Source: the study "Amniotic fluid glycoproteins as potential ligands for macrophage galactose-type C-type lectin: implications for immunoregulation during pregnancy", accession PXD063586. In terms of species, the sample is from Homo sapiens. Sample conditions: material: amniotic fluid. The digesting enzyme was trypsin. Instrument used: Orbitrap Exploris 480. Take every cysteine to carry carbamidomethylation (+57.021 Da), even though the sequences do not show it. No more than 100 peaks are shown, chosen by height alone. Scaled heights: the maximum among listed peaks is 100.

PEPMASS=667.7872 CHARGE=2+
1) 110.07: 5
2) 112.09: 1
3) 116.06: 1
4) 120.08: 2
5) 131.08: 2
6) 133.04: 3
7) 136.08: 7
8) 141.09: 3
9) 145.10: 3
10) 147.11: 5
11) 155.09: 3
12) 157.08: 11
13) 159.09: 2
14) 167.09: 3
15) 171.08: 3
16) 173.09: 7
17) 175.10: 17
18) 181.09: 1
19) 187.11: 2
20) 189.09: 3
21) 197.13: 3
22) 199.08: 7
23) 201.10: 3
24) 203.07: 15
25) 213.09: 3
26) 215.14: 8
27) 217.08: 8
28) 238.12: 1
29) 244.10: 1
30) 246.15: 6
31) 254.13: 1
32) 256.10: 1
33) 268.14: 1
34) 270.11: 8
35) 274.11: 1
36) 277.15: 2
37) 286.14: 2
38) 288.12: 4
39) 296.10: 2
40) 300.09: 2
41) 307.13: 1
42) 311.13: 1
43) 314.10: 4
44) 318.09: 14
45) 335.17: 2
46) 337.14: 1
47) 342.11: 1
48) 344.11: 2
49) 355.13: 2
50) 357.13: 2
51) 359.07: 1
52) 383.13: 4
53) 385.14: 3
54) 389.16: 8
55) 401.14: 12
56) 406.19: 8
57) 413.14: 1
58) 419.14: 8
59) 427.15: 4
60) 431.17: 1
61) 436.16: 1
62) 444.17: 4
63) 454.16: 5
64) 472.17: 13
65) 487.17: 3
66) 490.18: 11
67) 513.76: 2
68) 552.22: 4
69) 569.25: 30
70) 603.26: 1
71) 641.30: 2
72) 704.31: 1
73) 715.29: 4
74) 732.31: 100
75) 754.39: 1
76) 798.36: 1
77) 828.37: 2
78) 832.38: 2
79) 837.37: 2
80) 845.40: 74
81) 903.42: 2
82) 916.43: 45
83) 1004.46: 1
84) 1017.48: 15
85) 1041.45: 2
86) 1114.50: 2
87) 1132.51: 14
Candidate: unknown
Measured neutral mass: 1333.560 Da